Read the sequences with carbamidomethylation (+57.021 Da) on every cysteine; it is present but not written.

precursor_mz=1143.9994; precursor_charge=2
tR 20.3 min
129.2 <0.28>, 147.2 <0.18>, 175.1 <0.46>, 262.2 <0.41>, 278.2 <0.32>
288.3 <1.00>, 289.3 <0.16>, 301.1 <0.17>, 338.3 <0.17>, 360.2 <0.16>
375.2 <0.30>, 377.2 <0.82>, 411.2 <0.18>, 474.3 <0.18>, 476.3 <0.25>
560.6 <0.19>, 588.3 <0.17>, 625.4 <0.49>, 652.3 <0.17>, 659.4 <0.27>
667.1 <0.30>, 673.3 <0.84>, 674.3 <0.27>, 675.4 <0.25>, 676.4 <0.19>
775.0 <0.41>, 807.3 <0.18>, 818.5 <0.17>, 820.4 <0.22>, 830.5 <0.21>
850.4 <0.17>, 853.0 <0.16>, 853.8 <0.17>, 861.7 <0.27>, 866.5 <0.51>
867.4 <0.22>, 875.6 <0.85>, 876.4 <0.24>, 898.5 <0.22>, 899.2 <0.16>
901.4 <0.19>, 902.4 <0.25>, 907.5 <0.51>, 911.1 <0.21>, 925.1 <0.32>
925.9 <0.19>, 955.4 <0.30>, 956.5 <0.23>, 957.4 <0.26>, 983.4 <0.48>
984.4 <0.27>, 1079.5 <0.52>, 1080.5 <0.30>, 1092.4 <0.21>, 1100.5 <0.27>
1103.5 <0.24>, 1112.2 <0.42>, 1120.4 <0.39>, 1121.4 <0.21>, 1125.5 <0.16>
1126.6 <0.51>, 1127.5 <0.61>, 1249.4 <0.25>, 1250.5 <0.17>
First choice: TREGNDFYHEM[+15.9949]TDSNVIDK (confidence 99%)
Modified residues: oxidation on M11; Chemical formula: C95H143N27O37S; Calculated monoisotopic mass: 2285.9859 Da; Intensity explained: 32%; Backbone bonds with an ion: 10 of 18; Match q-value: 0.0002; Protein match: ATP synthase subunit beta (atpD, P0ABB6); Location: 184-202; Organism: Escherichia coli; Stretches of unproven order: T1-D6, M11-S14
Fragment ions: {"147.2": "y1+", "262.2": "y2+", "375.2": "y3+", "474.3": "y4+", "588.3": "y5+", "625.4": "b10++", "673.3": "b6+", "674.3": "b6+ M+1", "820.4": "b7+", "850.4": "b14++", "907.5": "b15++", "955.4": "a8+", "983.4": "b8+", "984.4": "b8+ M+1", "1092.4": "a9+", "1103.5": "b9-NH3+", "1120.4": "b9+", "1121.4": "b9+ M+1", "1249.4": "b10+", "1250.5": "b10+ M+1"}

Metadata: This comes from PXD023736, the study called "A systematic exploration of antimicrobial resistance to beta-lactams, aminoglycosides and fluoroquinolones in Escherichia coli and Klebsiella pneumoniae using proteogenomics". The sample under study is from Escherichia coli. Experimental condition: material: cell pellet; medium: Mueller-Hinton II broth; time: overnight culture. Digestion enzyme: trypsin. The instrument was Orbitrap Fusion Lumos, and the fragmentation method was HCD. MS2 resolution: low (0.5 m/z tolerance).